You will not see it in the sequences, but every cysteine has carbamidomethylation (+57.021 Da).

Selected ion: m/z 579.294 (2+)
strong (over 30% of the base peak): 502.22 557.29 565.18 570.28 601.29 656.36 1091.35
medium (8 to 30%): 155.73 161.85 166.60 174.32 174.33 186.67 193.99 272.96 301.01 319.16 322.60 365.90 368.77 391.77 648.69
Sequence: AAELTAVPDDR
Posterior probability: 60%
Precursor neutral mass: 1156.573 Da
Interpreted peaks: y4 at 502.22, y5 at 601.29, b6 at 557.29, b7 at 656.36, precursor-H2O++ at 570.28

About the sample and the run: This sample is of Salmonella enterica subsp. enterica serovar Typhimurium str. LT2 origin. Sample details: strain: LT2; treatment: DSSO cross-linker. The proteins had been digested by trypsin. How were the spectra acquired? On Orbitrap Fusion Lumos, using CID.